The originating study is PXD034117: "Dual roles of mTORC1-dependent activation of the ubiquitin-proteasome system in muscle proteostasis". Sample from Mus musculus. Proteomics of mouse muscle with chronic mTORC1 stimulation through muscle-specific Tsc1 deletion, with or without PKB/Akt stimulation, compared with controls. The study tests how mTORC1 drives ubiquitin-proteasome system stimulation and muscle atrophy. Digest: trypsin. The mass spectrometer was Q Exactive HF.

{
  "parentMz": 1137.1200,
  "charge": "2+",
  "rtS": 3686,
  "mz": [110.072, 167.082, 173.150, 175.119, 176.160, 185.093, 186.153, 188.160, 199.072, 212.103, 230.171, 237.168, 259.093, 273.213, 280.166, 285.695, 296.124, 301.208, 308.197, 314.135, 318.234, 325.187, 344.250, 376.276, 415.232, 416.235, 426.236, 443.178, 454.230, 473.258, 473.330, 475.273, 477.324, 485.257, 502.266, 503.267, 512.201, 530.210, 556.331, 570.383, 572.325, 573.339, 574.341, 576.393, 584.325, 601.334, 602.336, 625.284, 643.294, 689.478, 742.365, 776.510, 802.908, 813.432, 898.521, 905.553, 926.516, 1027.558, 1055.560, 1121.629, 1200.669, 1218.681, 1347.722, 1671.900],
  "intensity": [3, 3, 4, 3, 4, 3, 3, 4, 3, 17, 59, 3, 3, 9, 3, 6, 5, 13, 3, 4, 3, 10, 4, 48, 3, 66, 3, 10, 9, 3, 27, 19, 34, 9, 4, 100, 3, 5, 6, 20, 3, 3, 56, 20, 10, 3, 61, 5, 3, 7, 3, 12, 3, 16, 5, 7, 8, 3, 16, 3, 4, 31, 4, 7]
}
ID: [TMT6plex]-ADSVPNLEPSEESLVTK[TMT6plex] (prob. 0.99)
PTMs: a TMT 6/10/11-plex tag on the N-terminus and a TMT 6/10/11-plex tag on K17 | Theoretical neutral mass: 2272.2204 Da | Precursor mass error: +2.2 ppm | Source protein: Endoplasmic reticulum junction formation protein lunapark (Lnpk, Q7TQ95) | Precursor neutral mass: 2272.225 Da | Residues whose order the peaks leave open: P5-N6, S10-E11
Peak annotations: 167.082 -> int PS-H2O, 185.093 -> int PS, 212.103 -> int PN, 230.171 -> intact tag, 259.093 -> int EE, 273.213 -> a1, 296.124 -> int EPS-H2O, 301.208 -> b1, 314.135 -> int EPS, 325.187 -> int PNL, 376.276 -> y1, 416.235 -> b2, 443.178 -> int EPSE, 454.230 -> int PNLE, 475.273 -> a3, 477.324 -> y2, 485.257 -> b3-H2O, 503.267 -> b3, 530.210 -> int PSEES, 574.341 -> a4, 576.393 -> y3, 584.325 -> b4-H2O, 601.334 -> y9-NH3++, 602.336 -> b4, 643.294 -> int PSEESL, 689.478 -> y4, 776.510 -> y5, 813.432 -> b6, 898.521 -> a7, 905.553 -> y6, 926.516 -> b7, 1027.558 -> a8, 1055.560 -> b8, 1121.629 -> y8, 1200.669 -> y9-H2O, 1218.681 -> y9, 1347.722 -> y10, 1671.900 -> y13